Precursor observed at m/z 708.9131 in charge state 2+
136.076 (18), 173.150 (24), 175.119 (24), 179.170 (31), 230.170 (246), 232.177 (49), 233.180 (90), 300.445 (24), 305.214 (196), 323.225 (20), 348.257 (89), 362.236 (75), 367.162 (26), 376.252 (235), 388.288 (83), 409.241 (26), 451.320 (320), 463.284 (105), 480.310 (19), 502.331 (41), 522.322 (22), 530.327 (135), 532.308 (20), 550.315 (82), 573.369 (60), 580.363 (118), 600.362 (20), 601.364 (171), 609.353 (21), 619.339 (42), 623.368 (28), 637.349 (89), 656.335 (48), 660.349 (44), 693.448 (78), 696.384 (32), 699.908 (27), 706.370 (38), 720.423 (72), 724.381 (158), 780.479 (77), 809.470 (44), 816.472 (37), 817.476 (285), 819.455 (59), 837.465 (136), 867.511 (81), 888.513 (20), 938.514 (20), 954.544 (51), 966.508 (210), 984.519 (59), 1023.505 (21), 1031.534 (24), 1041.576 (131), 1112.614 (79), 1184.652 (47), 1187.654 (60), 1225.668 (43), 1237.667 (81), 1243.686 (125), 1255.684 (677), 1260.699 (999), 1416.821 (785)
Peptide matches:
#1 (tmtpro)-ASSSSLEK(tmtpro) [0.99]
PTMs: a TMTpro tag on the N-terminus and a TMTpro tag on K8 | Calculated mass: 1415.8117 Da | Precursor mass error: -0.0 ppm | Share of listed intensity explained: 45% | Bonds covered: 7 of 7 | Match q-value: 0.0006 | Specificity: one end was not made by the enzyme
Marked peaks: 451.320 = y1, 580.363 = y2, 693.448 = y3, 780.479 = y4, 867.511 = y5, 954.544 = y6, 1041.576 = y7, 376.252 = b1, 463.284 = b2, 550.315 = b3, 637.349 = b4, 724.381 = b5, 837.465 = b6, 966.508 = b7, 532.308 = b3-H2O, 619.339 = b4-H2O, 706.370 = b5-H2O, 819.455 = b6-H2O, 348.257 = a1, 522.322 = a3, 609.353 = a4, 696.384 = a5, 809.470 = a6, 938.514 = a7, 699.908 = precursor-H2O^2, 1416.821 = precursor, 305.214 = intact tag

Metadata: The sample was taken from Homo sapiens. The digestion used trypsin. The mass spectrometer was Q Exactive HF-X. Multiply charged fragments may be listed at their singly charged m/z, since the data were charge-deconvoluted.